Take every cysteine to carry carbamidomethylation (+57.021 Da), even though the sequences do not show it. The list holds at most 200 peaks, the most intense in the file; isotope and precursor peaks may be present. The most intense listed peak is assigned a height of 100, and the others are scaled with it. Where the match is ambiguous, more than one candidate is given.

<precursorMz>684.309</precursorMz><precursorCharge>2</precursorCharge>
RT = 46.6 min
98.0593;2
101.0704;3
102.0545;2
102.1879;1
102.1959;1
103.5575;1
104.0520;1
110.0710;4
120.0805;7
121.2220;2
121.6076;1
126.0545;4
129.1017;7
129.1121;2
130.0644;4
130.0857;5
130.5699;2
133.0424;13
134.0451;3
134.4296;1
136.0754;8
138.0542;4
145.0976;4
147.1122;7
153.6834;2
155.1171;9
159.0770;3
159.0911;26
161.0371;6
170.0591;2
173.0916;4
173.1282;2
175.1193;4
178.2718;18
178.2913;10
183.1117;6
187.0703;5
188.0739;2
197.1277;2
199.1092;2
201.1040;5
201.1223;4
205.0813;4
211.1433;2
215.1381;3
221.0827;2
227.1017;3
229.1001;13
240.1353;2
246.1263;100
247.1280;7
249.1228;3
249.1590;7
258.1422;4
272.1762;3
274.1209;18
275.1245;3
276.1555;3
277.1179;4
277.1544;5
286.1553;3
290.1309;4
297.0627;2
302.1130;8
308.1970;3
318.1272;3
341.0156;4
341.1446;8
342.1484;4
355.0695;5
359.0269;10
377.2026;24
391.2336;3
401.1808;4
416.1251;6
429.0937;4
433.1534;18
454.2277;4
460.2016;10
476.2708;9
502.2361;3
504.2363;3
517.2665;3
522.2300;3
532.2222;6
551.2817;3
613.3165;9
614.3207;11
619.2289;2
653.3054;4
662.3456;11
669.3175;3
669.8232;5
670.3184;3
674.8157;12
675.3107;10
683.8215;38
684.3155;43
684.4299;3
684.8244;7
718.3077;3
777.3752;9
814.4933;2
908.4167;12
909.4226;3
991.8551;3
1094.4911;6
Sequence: CLWMDWVTEK [confident, 99%]
Matched intensity: 46%
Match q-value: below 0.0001
Neutral mass: 1366.603 Da
Cleavage: one end was not made by the enzyme
Order taken from the database: C1-L2
Explained peaks:
102.0545,imm E
104.0520,imm M
129.1017,y1-H2O
130.0857,y1-NH3
133.0424,a1
134.0451,a1 isotope
147.1122,y1
159.0911,imm W
173.1282,internal VT-CO
183.1117,internal VT-H2O
201.1223,internal VT
246.1263,a2
247.1280,a2 isotope
258.1422,y2-H2O
274.1209,b2
275.1245,b2 isotope
276.1555,y2
286.1553,internal WV
290.1309,internal WM-CO
302.1130,internal DW
318.1272,internal WM
377.2026,y3
401.1808,internal DWV
433.1534,internal WMD
460.2016,b3
476.2708,y4
532.2222,internal MDWV
619.2289,internal WMDW
662.3456,y5
777.3752,y6
908.4167,y7
909.4226,y7 isotope
1094.4911,y8

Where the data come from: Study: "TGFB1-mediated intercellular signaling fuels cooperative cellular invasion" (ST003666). The biological source of the sample is Homo sapiens. The proteins were cleaved with trypsin. The measurements used Thermo Orbitrap Fusion Lumos Tribrid as the mass spectrometer and HCD for fragmentation.